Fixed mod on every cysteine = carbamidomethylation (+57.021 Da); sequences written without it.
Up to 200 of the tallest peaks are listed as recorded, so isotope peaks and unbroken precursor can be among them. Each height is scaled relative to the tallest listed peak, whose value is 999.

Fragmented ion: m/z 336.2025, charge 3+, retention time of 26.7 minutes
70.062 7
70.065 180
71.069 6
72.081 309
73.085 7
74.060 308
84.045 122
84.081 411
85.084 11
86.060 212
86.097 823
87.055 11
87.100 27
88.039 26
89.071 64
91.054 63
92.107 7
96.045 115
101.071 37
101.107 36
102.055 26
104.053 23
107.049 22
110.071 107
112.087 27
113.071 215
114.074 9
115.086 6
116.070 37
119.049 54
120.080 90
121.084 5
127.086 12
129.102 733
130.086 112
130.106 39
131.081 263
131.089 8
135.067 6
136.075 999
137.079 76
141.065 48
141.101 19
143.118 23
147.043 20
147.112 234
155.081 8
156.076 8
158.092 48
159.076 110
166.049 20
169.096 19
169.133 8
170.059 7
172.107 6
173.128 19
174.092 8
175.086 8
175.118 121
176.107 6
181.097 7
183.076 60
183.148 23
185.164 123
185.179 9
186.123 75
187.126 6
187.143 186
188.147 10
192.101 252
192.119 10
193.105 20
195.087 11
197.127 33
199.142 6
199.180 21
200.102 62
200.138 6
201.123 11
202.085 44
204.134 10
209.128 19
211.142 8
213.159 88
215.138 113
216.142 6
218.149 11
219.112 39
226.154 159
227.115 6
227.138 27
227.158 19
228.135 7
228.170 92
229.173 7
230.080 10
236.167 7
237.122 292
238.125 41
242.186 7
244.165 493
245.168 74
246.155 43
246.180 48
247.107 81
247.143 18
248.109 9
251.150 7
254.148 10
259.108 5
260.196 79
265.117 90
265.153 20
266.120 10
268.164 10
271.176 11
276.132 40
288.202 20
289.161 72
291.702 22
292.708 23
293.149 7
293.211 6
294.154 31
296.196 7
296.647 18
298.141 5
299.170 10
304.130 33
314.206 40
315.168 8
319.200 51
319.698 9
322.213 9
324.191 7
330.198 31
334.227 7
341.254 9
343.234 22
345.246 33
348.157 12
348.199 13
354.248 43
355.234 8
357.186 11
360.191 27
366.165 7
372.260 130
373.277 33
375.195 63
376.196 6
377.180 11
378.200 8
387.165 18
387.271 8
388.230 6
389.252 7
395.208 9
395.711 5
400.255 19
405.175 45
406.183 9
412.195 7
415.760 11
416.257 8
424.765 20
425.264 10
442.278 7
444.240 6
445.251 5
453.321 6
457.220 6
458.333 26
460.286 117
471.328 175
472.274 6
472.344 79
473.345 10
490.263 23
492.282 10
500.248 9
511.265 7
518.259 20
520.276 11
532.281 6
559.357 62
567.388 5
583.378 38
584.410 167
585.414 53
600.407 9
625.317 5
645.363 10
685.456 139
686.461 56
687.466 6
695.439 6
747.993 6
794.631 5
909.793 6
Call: GTYTLVKPK
Reliability: 99%
Not ruled out: -
Modified residues: none | Theoretical neutral mass: 1005.5859 Da | Error: -0.2 ppm | Backbone bonds with an ion: 7 of 8 | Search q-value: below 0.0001 | Source protein: Protein kinase domain-containing protein (MEDL_5292, A0A8S3Q028) | Protein's organism: Mytilus edulis | Measured neutral mass: 1005.586 Da
Fragment ions:
| m/z | ion |
|---|---|
| 70.07 | imm(P) |
| 71.07 | imm(P)+i |
| 72.08 | imm(V) |
| 73.09 | imm(V)+i |
| 74.06 | y1²⁺ |
| 84.08 | imm(K-NH3) |
| 85.08 | imm(K-NH3)+i |
| 86.10 | imm(L/I) |
| 87.10 | imm(L/I)+i |
| 101.11 | imm(K) |
| 129.10 | y1-H2O |
| 130.09 | y1-NH3 |
| 130.11 | y1-H2O+i |
| 131.08 | a2 |
| 131.09 | y1-NH3+i |
| 136.08 | imm(Y) |
| 137.08 | imm(Y)+i |
| 141.07 | b2-H2O |
| 147.11 | y1 |
| 159.08 | b2 |
| 185.16 | int LV-CO |
| 187.14 | int TL-CO |
| 188.15 | int TL-CO+i |
| 197.13 | int TL-H2O |
| 213.16 | int LV |
| 215.14 | int TL |
| 216.14 | int TL+i |
| 226.15 | y2-H2O |
| 227.14 | y2-NH3 |
| 227.16 | y2-H2O+i |
| 228.17 | int VK |
| 229.17 | int VK+i |
| 236.17 | y4²⁺ |
| 237.12 | int TY-CO |
| 238.13 | int TY-CO+i |
| 244.17 | y2 |
| 245.17 | y2+i |
| 247.11 | int TY-H2O |
| 248.11 | int TY-H2O+i |
| 265.12 | int TY |
| 266.12 | int TY+i |
| 292.71 | y5²⁺ |
| 293.21 | y5²⁺+i |
| 296.20 | int TLV-H2O |
| 304.13 | b3-H2O |
| 314.21 | int TLV |
| 330.20 | parent-H2O³⁺ |
| 334.23 | y6-H2O²⁺ |
| 341.25 | int LVK |
| 343.23 | y6²⁺ |
| 348.16 | int TYT-H2O |
| 354.25 | y3-H2O |
| 355.23 | y3-NH3 |
| 360.19 | int YTL-H2O |
| 366.17 | int TYT |
| 372.26 | y3 |
| 378.20 | int YTL |
| 405.18 | b4-H2O |
| 415.76 | y7-H2O²⁺ |
| 416.26 | y7-H2O²⁺+i |
| 424.77 | y7²⁺ |
| 425.26 | y7²⁺+i |
| 453.32 | y4-H2O |
| 471.33 | y4 |
| 518.26 | b5-H2O |
| 567.39 | y5-NH3 |
| 584.41 | y5 |
| 585.41 | y5+i |
| 685.46 | y6 |
| 686.46 | y6+i |
| 687.47 | y6+2i |

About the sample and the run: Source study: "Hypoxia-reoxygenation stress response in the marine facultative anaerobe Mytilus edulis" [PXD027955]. Sample origin: Mytilus edulis. Experimental condition: material: digestive gland mitochondria; extract: phosphoprotein enrichment; treatment: hypoxia-reoxygenation (10 min anoxia, 15 min reoxygenation). Cleavage enzyme: trypsin. The experiment used Q Exactive as its mass spectrometer.